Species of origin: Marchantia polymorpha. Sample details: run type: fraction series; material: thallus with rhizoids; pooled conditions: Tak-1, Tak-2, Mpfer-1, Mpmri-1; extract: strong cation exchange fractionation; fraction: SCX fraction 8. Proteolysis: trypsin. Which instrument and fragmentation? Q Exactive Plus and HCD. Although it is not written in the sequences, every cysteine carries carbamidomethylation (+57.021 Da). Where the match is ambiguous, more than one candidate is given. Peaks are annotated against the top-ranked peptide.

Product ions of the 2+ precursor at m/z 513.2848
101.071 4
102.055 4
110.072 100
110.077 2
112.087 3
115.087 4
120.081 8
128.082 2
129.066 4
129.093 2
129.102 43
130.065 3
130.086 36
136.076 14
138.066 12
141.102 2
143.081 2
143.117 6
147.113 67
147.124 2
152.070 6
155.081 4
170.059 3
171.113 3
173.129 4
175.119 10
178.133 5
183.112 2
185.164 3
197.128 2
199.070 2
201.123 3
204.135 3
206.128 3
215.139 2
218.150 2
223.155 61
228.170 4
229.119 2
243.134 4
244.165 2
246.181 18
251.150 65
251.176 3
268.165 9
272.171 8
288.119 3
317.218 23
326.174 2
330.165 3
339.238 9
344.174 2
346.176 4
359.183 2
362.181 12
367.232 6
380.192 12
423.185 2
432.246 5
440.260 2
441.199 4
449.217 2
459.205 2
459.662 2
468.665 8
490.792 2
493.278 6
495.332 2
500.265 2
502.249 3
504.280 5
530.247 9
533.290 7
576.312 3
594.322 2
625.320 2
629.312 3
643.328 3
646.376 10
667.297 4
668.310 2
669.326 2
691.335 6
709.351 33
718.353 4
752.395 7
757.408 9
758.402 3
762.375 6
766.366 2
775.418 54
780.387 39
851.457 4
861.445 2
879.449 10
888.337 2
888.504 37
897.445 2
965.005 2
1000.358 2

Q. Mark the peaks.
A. 102.055: immonium E; 110.072: immonium H; 129.102: y1-H2O+; 130.086: y1-NH3+; 143.117: internal-AV-CO; 147.113: y1+; 171.113: internal-AV; 197.128: internal-LT-H2O; 215.139: internal-LT; 223.155: a2+; 228.170: y2-H2O+; 243.134: internal-LE; 246.181: y2+; 251.150: b2+; 288.119: internal-TDA; 317.218: y3+; 330.165: internal-LTD; 346.176: b6-H2O++; 362.181: b3-H2O+; 380.192: b3+; 432.246: y4+; 459.205: internal-ELTD; 493.278: b4+; 504.280: parent-H2O++; 533.290: y5+; 576.312: b5-H2O+; 594.322: b5+; 646.376: y6+; 691.335: b6-H2O+; 709.351: b6+; 752.395: a7+; 757.408: y7-H2O+; 762.375: b7-H2O+; 775.418: y7+; 780.387: b7+; 851.457: a8+; 861.445: b8-H2O+; 879.449: b8+; 888.504: y8+

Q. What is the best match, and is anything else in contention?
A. HLELTDAVK (prob. 99%)

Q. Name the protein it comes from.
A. Sigma 54 modulation/S30EA ribosomal protein C-terminal domain-containing protein (AXG93_1513s1140, A0A176W9G9), residues 107 to 115.

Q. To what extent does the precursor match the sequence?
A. The theoretical m/z is 513.2849, which gives an error of -0.3 ppm.

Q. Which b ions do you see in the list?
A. b2, b3, b4, b5, b6, b7 and b8.

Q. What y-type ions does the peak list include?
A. y1, y2, y3, y4, y5, y6, y7 and y8.